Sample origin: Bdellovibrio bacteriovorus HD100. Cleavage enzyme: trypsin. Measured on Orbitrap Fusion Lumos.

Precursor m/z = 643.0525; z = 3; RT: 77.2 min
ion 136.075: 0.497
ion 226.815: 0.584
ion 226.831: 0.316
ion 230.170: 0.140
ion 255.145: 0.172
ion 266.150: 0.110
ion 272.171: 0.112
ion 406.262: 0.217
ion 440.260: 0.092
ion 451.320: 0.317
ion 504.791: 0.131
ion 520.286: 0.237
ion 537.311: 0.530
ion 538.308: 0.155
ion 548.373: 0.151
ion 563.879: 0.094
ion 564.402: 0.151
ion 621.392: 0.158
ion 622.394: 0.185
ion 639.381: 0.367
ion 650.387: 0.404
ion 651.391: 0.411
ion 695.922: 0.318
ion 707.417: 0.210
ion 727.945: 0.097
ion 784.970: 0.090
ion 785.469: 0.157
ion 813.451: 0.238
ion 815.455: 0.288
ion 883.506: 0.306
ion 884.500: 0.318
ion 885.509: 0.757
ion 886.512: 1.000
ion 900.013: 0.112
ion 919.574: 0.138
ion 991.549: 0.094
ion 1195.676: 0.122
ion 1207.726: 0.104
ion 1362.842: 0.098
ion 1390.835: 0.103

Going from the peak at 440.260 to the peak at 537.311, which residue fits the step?
The difference is 97.051, which corresponds to proline (P), residue mass 97.053.

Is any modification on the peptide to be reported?
Yes. To be listed: a TMTpro tag on the N-terminus.

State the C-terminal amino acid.
Arginine, written R.

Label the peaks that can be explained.
y2-NH3: 255.145
internal-PPA: 266.150
y2: 272.171
b1: 406.262
y4: 440.260
b6^2: 504.791
y5-NH3: 520.286
y5: 537.311
a3: 548.373
b9^2: 639.381
y6: 650.387
b10^2: 695.922
y7: 707.417
y9: 919.574
b6-NH3: 991.549
y11: 1195.676
a10: 1362.842
b10: 1390.835

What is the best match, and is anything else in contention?
[+304.2071]-TLGRFELVGIPPAPR (99%)

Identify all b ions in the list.
b1, b6, b9 and b10.

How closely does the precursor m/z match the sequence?
With a calculated m/z of 643.0531, the error comes to -1.0 ppm.

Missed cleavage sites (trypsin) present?
n = 1; after R4.